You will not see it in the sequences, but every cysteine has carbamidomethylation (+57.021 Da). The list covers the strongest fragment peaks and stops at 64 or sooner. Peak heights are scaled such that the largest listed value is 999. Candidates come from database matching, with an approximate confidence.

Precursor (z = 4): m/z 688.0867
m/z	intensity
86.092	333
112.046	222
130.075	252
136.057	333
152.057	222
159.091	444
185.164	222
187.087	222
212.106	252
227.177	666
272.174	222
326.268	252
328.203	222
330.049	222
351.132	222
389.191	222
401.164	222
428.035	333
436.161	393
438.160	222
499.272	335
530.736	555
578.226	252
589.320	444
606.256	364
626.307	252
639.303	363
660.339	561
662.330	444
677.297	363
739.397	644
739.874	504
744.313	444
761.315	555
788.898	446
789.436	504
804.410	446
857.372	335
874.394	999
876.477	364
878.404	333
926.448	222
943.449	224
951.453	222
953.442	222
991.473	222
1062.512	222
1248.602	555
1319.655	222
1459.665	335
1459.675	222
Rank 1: M[+15.9949]LQEENIWIVGTAGEADHTLYQSK (probable, 90%)
PTMs: oxidation on M1
Formula: C120H185N31O41S
Precursor error: +4.1 ppm
Intensity explained: 27%
Bonds covered: 8 of 23
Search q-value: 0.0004
Protein: 23S rRNA (guanosine-2'-O-)-methyltransferase RlmB (rlmB, P63179)
Residues: 163-186
Precursor neutral mass: 2748.318 Da
Residues the ladder does not order: M1-Q3, E4-N6, W8-I9, V10-A13, G14-E15, D17-H18, T19-K24
Assignments:
mz,ion
159.091,Imm-W
389.191,b3
739.397,y6
761.315,b6
788.898,y15++
857.372,b7-NH3
874.394,b7
991.473,y8
1062.512,y9
1248.602,y11
1459.675,y14-H2O

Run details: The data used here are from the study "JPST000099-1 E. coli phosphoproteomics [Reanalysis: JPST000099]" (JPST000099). Organism(s): Escherichia coli. Sample details: extract: phosphopeptide enrichment. The proteins had been digested by trypsin. The instrument in this experiment was TripleTOF 5600.